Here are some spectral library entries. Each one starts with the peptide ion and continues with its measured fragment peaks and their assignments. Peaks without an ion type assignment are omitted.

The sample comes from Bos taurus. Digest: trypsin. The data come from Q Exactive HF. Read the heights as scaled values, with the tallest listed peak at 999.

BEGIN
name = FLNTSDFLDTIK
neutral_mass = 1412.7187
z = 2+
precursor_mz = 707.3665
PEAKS
[120.081, 924] [Imm-F]
[129.103, 87] [y1-H2O]
[130.087, 64] [y1-NH3]
[147.113, 117] [y1]
[215.140, 60] [internal TI]
[216.098, 148] [internal NT]
[228.135, 80] [internal LN]
[233.165, 999] [a2]
[261.159, 299] [b2]
[361.246, 132] [y3]
[375.201, 60] [b3]
[476.271, 127] [y4]
[568.285, 101] [y10-H2O++]
[589.353, 69] [y5]
[736.420, 211] [y6]
[851.447, 174] [y7]
[938.480, 234] [b8]
[1039.524, 162] [y9]
[1135.566, 96] [y10-H2O]
[1136.540, 111] [b10-H2O]
[1153.575, 359] [y10]
END
Est. probability: 99%

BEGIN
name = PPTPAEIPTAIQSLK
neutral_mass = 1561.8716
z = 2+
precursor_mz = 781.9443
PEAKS
[129.103, 231] [y1-H2O]
[130.087, 144] [y1-NH3]
[147.113, 386] [y1]
[171.113, 113] [internal PT-CO]
[195.113, 196] [b2]
[198.087, 115] [internal QS-H2O]
[199.107, 172] [internal PT]
[216.097, 101] [internal QS]
[260.197, 241] [y2]
[278.150, 95] [b3-H2O]
[296.160, 693] [b3]
[298.140, 209] [internal PAE]
[347.229, 392] [y3]
[383.230, 123] [internal IPTA]
[399.189, 110] [internal TPAE]
[411.225, 189] [internal PAEI]
[475.286, 210] [y4]
[593.292, 295] [b6]
[634.364, 376] [y12++]
[678.381, 124] [a7]
[706.378, 513] [b7]
[772.939, 274] [precursor-H2O++]
[857.509, 999] [y8]
[904.471, 124] [b9]
[970.594, 201] [y9]
[975.514, 587] [b10]
[1088.596, 424] [b11]
[1099.633, 137] [y10]
[1267.726, 654] [y12]
[1285.686, 106] [b13-H2O]
[1368.777, 152] [y13]
END
Est. probability: 99%

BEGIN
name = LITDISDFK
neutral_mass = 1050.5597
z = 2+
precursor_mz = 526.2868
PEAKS
[74.061, 18] [Imm-T]
[84.081, 38] [Imm-K-NH3]
[86.097, 999] [Imm-L/I]
[120.081, 37] [Imm-F]
[129.102, 65] [y1-H2O]
[130.086, 15] [y1-NH3]
[147.112, 52] [y1]
[199.180, 813] [a2]
[201.124, 31] [internal IS]
[215.139, 17] [internal IT]
[217.082, 38] [internal TD]
[227.175, 188] [b2]
[229.117, 20] [internal DI]
[276.169, 18] [y2-H2O]
[294.181, 205] [y2]
[316.150, 17] [internal DIS]
[328.223, 15] [b3]
[330.165, 35] [internal ITD]
[409.207, 40] [y3]
[496.244, 85] [y4]
[609.323, 130] [y5]
[724.351, 61] [y6]
[807.390, 14] [y7-H2O]
[825.396, 402] [y7]
[938.477, 38] [y8]
END
Est. probability: 99%

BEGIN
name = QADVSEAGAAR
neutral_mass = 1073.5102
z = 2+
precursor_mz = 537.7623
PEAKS
[172.109, 174] [a2]
[175.118, 159] [y1]
[183.078, 183] [b2-NH3]
[187.108, 137] [internal VS]
[374.210, 201] [y4]
[445.251, 326] [y5]
[528.756, 691] [precursor-H2O++]
[574.296, 229] [y6]
[661.326, 999] [y7]
[875.416, 256] [y9]
END
Est. probability: 99%